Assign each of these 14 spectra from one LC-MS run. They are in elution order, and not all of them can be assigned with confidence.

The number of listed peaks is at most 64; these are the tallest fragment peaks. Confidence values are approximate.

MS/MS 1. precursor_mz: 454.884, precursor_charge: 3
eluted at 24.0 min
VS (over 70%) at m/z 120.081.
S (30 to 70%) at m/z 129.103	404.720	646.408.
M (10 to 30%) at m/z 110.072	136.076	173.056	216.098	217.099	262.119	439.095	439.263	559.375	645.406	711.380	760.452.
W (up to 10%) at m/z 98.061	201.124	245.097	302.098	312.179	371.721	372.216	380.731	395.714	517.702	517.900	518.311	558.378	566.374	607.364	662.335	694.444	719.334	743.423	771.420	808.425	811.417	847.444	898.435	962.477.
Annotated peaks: 395.71: y(7)²⁺ | 847.44: y(8) +G | 962.48: y(9) +D | 173.06: b(2) +GD | 302.10: b(3) +E | 129.10: y(1)-H2O
Rank 1: GDEVDGTDEVAKK, 90%
Modified residues: none | Calculated monoisotopic mass: 1361.6311 Da | Organism: Mus musculus | Precursor neutral mass: 1361.630 Da

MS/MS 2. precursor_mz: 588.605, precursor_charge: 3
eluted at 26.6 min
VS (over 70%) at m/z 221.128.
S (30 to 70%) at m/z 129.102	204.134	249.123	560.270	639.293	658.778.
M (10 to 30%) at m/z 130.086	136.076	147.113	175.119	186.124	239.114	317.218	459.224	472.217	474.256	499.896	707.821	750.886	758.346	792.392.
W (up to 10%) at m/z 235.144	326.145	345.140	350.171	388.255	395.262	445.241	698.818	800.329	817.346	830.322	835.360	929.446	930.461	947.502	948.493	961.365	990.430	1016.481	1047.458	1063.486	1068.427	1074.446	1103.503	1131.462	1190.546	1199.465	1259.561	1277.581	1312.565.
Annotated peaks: 147.11: y(1) +K | 204.13: y(2) +G | 317.22: y(3) +L | 792.39: y(7) | 929.45: y(8) +H | 1016.48: y(9) +S | 1190.55: y(11) +SS | 1277.58: y(12) +S | 639.29: y(12)²⁺ | 707.82: y(13)²⁺ +H | 472.22: y(13)³⁺ | 758.35: y(14)²⁺ +T | 249.12: b(2) +TF | 350.17: b(3) +T | 835.36: b(8) | 658.78: b(12)²⁺ | 129.10: y(1)-H2O | 130.09: y(1)-NH3 | 186.12: y(2)-H2O | 560.27: y(5)-NH3 | 1259.56: y(12)-H2O | 698.82: y(13)-H2O²⁺ | 817.35: b(8)-H2O | 221.13: a(2) | 239.11: internal TH | 326.15: internal THS | 345.14: internal SQE
Rank 1: TFTHSSSSHSQEMLGK, 99%
Modified residues: none | Calculated monoisotopic mass: 1762.7944 Da | Organism: Mus musculus | Precursor neutral mass: 1762.793 Da

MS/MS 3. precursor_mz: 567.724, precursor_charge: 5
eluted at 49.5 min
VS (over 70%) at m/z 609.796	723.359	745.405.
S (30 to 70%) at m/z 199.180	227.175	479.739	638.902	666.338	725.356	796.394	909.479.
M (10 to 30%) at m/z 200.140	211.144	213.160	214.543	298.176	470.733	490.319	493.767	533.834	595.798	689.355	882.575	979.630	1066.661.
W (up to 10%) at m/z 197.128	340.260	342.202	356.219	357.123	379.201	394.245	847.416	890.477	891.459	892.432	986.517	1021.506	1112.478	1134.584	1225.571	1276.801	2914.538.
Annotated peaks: 882.58: y(8) | 979.63: y(9) +P | 490.32: y(9)²⁺ | 1066.66: y(10) +S | 533.83: y(10)²⁺ | 1276.80: y(12) +PI | 638.90: y(12)²⁺ | 379.20: b(6)²⁺ | 479.74: b(8)²⁺ +NS | 609.80: b(10)²⁺ +PY | 666.34: b(11)²⁺ +L | 723.36: b(12)²⁺ +N | 470.73: b(8)-H2O²⁺ | 200.14: internal AK | 211.14: internal LP | 298.18: internal PIS | 394.25: internal PPAK
Rank 1: RRLDSENSPYLNLPISPPAKKPLTK, 90%
Modified residues: none | Calculated monoisotopic mass: 2833.5814 Da | Organism: Mus musculus | Precursor neutral mass: 2833.584 Da

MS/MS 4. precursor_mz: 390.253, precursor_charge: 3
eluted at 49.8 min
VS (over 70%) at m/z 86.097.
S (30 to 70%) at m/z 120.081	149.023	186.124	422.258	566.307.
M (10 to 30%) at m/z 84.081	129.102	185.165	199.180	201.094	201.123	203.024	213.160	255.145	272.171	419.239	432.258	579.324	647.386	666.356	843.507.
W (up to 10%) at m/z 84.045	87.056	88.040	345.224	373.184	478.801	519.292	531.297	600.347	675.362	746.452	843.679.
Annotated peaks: 519.29: y(4) | 647.39: y(5) +K | 746.45: y(6) +V | 843.51: y(7) +P | 422.26: y(7)²⁺ | 478.80: y(8)²⁺ +I | 213.16: b(2) +VL | 129.10: y(1)-H2O | 185.17: a(2) | 373.18: internal QFP | 600.35: internal PVKQF | 84.05: imm Q-NH3 | 84.08: imm K-NH3 | 86.10: imm L/I | 120.08: imm F
Rank 1: VLIPVKQFPK, 99%
Modified residues: none | Calculated monoisotopic mass: 1167.7380 Da | Organism: Mus musculus | Precursor neutral mass: 1167.737 Da

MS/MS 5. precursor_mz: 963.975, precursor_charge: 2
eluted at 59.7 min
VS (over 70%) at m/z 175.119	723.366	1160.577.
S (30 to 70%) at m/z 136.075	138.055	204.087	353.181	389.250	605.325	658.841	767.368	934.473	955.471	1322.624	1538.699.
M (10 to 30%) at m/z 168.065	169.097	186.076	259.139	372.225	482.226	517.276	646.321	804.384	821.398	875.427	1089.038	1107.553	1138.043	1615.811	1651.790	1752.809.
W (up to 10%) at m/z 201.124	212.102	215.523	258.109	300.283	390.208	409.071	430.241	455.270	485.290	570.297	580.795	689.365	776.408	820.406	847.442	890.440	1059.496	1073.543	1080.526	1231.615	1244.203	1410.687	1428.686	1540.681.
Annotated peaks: 175.12: y(1) +R | 389.25: y(3) +LT | 605.33: y(5) +SE | 821.40: y(7) +SE | 934.47: y(8) +L | 1160.58: y(10) +PE | 580.80: y(10)²⁺ | 658.84: y(11)²⁺ +R | 723.37: y(12)²⁺ +E | 353.18: b(3) +(pyro)-QLQ | 482.23: b(4) +E | 767.37: b(6) +ER | 1322.62: b(11) | 1538.70: b(13) +SE | 1651.79: b(14) +L | 1752.81: b(15) +T | 259.14: y(2)-NH3 | 372.23: y(3)-NH3 | 804.38: y(7)-NH3 | 1428.69: y(12)-NH3 | 955.47: parent-NH3²⁺ | 201.12: internal LS | 258.11: internal QE
Rank 1: (pyro)-QLQEERPELSESELTR, 99%
Modified residues: cyclisation to pyroglutamate on the N-terminus | Calculated monoisotopic mass: 1925.9330 Da | Organism: Mus musculus | Precursor neutral mass: 1925.935 Da

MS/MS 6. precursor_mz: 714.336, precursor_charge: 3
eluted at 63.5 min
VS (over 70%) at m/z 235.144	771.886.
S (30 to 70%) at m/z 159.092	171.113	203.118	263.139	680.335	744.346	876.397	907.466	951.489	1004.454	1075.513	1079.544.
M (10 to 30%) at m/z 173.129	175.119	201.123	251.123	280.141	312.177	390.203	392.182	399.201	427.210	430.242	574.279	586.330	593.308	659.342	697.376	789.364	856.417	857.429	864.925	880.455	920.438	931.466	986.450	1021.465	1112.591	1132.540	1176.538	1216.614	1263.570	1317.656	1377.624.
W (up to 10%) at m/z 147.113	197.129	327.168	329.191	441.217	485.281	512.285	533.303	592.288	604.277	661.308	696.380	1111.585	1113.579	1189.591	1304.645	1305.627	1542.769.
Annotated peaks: 147.11: y(1) +K | 399.20: y(3) +HD | 512.29: y(4) +L | 659.34: y(5) +F | 907.47: y(7) +FT | 1189.59: y(10) +NPA | 1304.65: y(11) +D | 920.44: y(15)²⁺ | 1021.47: y(17)²⁺ +AM | 171.11: b(2) +VA
Rank 1: VAMEDYKDNPAFTFLHDK, 90%
Modified residues: none | Calculated monoisotopic mass: 2139.9935 Da | Organism: Mus musculus | Precursor neutral mass: 2139.986 Da

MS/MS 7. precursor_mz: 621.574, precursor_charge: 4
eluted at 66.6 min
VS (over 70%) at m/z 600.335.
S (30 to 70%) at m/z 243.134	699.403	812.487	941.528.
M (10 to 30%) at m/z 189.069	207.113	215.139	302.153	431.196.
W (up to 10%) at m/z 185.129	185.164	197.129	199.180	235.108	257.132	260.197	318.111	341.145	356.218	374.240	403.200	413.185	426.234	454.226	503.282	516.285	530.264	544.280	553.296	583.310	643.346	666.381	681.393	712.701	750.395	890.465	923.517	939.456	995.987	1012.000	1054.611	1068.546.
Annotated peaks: 260.20: y(2) +IK | 890.47: y(15)²⁺ | 1012.00: y(17)²⁺ +NE | 1068.55: y(18)²⁺ +L | 712.70: y(18)³⁺ | 750.40: y(19)³⁺ +I | 235.11: b(2) +YA | 207.11: a(2)
Rank 1: YAILNEPFKGEMNRGNFLEIK, 90%
Modified residues: none | Calculated monoisotopic mass: 2482.2679 Da | Organism: Mus musculus | Precursor neutral mass: 2482.267 Da
Probably mixed in: GMLEIVPENIK (2+, m/z 621.84): 189.07: b(2) | 302.15: b(3) | 374.24: y(3) | 431.20: b(4) | 503.28: y(4) | 544.28: b(5) | 600.34: y(5) | 643.35: b(6) | 699.40: y(6) | 812.49: y(7) | 941.53: y(8) | 1054.61: y(9)

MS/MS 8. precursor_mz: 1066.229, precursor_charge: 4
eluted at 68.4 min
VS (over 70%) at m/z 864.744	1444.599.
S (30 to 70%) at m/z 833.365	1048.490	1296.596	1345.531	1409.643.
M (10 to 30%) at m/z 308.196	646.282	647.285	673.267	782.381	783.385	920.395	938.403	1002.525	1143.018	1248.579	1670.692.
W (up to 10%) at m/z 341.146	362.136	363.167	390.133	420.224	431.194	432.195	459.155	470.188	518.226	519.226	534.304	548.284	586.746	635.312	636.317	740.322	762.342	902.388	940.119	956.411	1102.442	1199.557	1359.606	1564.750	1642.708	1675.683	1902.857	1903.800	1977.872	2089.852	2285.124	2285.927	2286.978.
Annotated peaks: 1359.61: y(12) | 1675.68: y(15) +SND | 1902.86: y(17) +QV | 1143.02: y(21)²⁺ | 762.34: y(21)³⁺ | 1199.56: y(22)²⁺ +L | 1296.60: y(24)²⁺ +PP | 864.74: y(24)³⁺ | 1409.64: y(26)²⁺ +PE | 940.12: y(26)³⁺ | 390.13: b(3) +(ac)-MDT | 1102.44: b(9) | 1345.53: b(11) +NE | 673.27: b(11)²⁺ | 1444.60: b(12) +V | 1670.69: b(14) +PE | 1977.87: b(17) +PPL | 459.16: b(4)-H2O | 362.14: a(3) | 1642.71: a(14) | 308.20: internal PPL | 341.15: internal PEN | 470.19: internal PENE
Rank 1: (ac)-MDTSENRPENEVPEPPLPVADQVSNDERPEGGAEEEEK, 90%
Modified residues: acetylation on the N-terminus | Calculated monoisotopic mass: 4260.8877 Da | Organism: Mus musculus | Precursor neutral mass: 4260.887 Da

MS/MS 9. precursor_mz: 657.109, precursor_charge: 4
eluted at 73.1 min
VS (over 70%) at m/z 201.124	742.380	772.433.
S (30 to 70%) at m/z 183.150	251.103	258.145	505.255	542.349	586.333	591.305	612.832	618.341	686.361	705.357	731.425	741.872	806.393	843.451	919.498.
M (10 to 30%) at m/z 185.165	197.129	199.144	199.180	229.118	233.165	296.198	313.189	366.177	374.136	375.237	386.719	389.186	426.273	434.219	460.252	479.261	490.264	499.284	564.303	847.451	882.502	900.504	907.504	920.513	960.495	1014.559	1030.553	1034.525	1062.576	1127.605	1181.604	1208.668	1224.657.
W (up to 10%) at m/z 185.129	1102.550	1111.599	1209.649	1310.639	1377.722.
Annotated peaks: 434.22: y(3) +MQR | 505.26: y(4) +A | 618.34: y(5) +I | 731.43: y(6) +L | 1030.55: y(8) +PW(ox) | 1127.61: y(9) +P | 564.30: y(9)²⁺ | 1224.66: y(10) +P | 612.83: y(10)²⁺ | 1062.58: y(19)²⁺ | 201.12: b(2) +IS | 296.20: b(3)-H2O | 258.15: internal SLG | 389.19: internal SLGM
Rank 1: ISLGMPVGPNAHKVPPPW(ox)LIAMQR, 70%; ISLGMPVGPNAHKVPPP(ox)WLIAMQR, 10%; ISLGMPVGPNAHKVPP(ox)PWLIAMQR, 5%
Organism: Mus musculus | Precursor neutral mass: 2624.407 Da
Probably mixed in: VEHINLHPELDGQEYVVEFDFPGKDSIR (5+, m/z 657.33): 229.12: b(2) | 366.18: b(3) | 375.24: y(3) | 479.26: b(4) | 490.26: y(4) | 772.43: y(7) | 843.45: b(7) | 919.50: y(8) | 1034.53: y(9) | 1181.60: y(10) | 1310.64: y(11)

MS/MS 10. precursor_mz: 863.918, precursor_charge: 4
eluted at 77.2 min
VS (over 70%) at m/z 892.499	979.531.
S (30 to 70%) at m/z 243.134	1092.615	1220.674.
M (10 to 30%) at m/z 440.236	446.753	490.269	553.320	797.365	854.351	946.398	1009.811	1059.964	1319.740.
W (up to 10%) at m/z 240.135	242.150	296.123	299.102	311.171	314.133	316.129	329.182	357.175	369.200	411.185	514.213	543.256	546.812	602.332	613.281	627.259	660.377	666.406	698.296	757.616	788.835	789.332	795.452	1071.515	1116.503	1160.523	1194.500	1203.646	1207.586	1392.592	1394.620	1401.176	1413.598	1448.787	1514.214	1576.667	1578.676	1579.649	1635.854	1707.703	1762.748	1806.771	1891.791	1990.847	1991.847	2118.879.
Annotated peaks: 369.20: y(3) +HGR | 440.24: y(4) +A | 553.32: y(5) +L | 666.41: y(6) +L | 795.45: y(7) +E | 892.50: y(8) +P | 446.75: y(8)²⁺ | 979.53: y(9) +S | 490.27: y(9)²⁺ | 1092.62: y(10) +I | 546.81: y(10)²⁺ | 1220.67: y(11) +Q | 1319.74: y(12) +V | 660.38: y(12)²⁺ | 1448.79: y(13) +E | 1207.59: y(20)²⁺ | 243.13: b(2) +LE | 1203.65: y(11)-NH3 | 602.33: y(11)-NH3²⁺ | 1394.62: b(13)-NH3 | 242.15: internal QI | 296.12: internal EPS-H2O | 311.17: internal QIS-H2O | 314.13: internal EPS | 316.13: internal WE | 329.18: internal QIS | 357.18: internal EVQ | 411.19: internal EPSP | 514.21: internal PESEA | 543.26: internal WEVQ | 613.28: internal PESEAV | 627.26: internal PSPESE
Rank 1: LEPSPESEAVEKDEDYWEVQISPELLAHGR, 90%
Modified residues: none | Calculated monoisotopic mass: 3451.6420 Da | Organism: Mus musculus | Precursor neutral mass: 3451.643 Da

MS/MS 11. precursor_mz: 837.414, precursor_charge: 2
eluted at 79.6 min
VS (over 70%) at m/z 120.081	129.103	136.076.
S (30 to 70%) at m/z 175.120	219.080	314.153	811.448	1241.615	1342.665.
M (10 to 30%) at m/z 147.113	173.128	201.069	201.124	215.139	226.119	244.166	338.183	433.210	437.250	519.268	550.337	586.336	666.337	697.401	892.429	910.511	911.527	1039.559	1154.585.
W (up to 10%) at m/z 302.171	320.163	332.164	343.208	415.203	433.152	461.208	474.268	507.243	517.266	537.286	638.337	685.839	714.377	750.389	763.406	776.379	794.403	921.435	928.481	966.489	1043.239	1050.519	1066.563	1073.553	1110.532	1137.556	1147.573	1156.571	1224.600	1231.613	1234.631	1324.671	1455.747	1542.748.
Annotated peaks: 175.12: y(1) +R | 338.18: y(2) +Y | 437.25: y(3) +V | 550.34: y(4) +L | 697.40: y(5) +F | 811.45: y(6) +N | 910.51: y(7) +V | 1039.56: y(8) +E | 1154.59: y(9) +D | 1241.62: y(10) +S | 1342.67: y(11) +T | 1455.75: y(12) +I | 219.08: b(2) +MS | 332.16: b(3) +I | 433.21: b(4) +T | 1137.56: y(9)-NH3 | 1224.60: y(10)-NH3 | 201.07: b(2)-H2O | 314.15: b(3)-H2O | 415.20: b(4)-H2O | 173.13: internal SI-CO | 201.12: internal SI | 215.14: internal IT | 302.17: internal SIT | 474.27: internal VNFL | 120.08: imm F | 136.08: imm Y
Rank 1: MSITSDEVNFLVYR, 99%
Modified residues: none | Calculated monoisotopic mass: 1672.8131 Da | Organism: Mus musculus | Precursor neutral mass: 1672.813 Da

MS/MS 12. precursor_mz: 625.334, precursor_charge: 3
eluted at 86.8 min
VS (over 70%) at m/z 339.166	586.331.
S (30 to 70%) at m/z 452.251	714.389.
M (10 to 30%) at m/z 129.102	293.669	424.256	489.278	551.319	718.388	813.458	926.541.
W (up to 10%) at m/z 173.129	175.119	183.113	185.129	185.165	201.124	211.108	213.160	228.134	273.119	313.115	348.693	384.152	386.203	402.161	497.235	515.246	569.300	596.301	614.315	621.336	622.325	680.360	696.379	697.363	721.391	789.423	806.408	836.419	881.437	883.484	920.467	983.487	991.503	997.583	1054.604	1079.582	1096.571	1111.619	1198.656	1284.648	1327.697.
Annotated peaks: 175.12: y(1) +R | 621.34: y(5) | 718.39: y(6) +P | 789.42: y(7) +A | 920.47: y(8) +M | 991.50: y(9) +A | 185.13: b(2) +LA | 883.48: b(9)
Rank 1: LAAAVLESQAMAPLDAFR, 90%
Modified residues: none | Calculated monoisotopic mass: 1872.9768 Da | Organism: Mus musculus | Precursor neutral mass: 1872.980 Da

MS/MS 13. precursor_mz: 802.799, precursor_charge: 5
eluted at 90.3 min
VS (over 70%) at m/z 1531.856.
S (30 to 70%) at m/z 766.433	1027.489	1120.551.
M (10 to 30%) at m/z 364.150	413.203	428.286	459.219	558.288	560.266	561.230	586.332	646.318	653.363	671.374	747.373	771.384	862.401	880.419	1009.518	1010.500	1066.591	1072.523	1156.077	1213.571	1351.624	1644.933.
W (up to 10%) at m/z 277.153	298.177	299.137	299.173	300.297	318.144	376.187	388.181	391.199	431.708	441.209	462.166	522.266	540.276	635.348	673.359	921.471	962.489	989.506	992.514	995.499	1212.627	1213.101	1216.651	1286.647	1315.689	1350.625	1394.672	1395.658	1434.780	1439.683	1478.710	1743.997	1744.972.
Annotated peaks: 1213.57: y(10) | 1350.63: y(11) +H | 1478.71: y(12) +K | 1120.55: y(19)²⁺ | 747.37: y(19)³⁺ | 1156.08: y(20)²⁺ +A | 1212.63: y(21)²⁺ +I | 646.32: b(6) | 880.42: b(8) +FS | 1027.49: b(9) +F | 1439.68: b(13) | 862.40: b(8)-H2O | 431.71: b(8)-H2O²⁺ | 298.18: internal PVT | 318.14: internal PGY | 364.15: internal TDF | 376.19: internal DFI | 413.20: internal PVTD | 673.36: internal PVTDFI | 1351.62: y(11) 13C
Rank 1: KDPSAFFSFPVTDFIAPGYSMIIKHPMDFSTMKEK, 90%
Modified residues: none | Calculated monoisotopic mass: 4008.9504 Da | Organism: Mus musculus | Precursor neutral mass: 4008.959 Da

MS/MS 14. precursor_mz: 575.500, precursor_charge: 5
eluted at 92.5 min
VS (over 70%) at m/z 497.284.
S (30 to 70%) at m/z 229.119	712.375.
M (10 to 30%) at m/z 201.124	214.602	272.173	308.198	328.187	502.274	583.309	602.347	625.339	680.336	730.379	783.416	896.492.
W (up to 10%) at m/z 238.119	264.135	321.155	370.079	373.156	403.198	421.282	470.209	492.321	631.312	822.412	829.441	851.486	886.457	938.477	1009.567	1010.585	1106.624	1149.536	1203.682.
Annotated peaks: 272.17: y(2) +PR | 497.28: y(4) +PQ | 625.34: y(5) +Q | 712.38: y(6) +S | 783.42: y(7) +A | 896.49: y(8) +L | 1009.57: y(9) +L | 1106.62: y(10) +P | 1203.68: y(11) +P | 602.35: y(11)²⁺ | 229.12: b(2) +VE | 328.19: b(3) +V | 583.31: b(6) +PGT | 730.38: b(7) +F | 829.44: b(8) +V | 886.46: b(9) +G | 201.12: a(2) | 308.20: internal PPL | 373.16: internal MPSG | 403.20: internal PGTF | 421.28: internal PPLL | 470.21: internal PSGMP | 492.32: internal PPLLA
Rank 1: VEVPGTFVGPPSMPSGMPPLLASQPQPR, 99%
Modified residues: none | Calculated monoisotopic mass: 2872.4616 Da | Organism: Mus musculus | Precursor neutral mass: 2872.464 Da

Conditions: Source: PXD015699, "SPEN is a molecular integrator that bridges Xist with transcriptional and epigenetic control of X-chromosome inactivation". Sample: Mus musculus. The sample: material: nuclear extract; extract: GFP-trap immunoprecipitate. The peptides result from digestion with trypsin. Fragmentation by HCD; spectra measured on Q Exactive HF-X.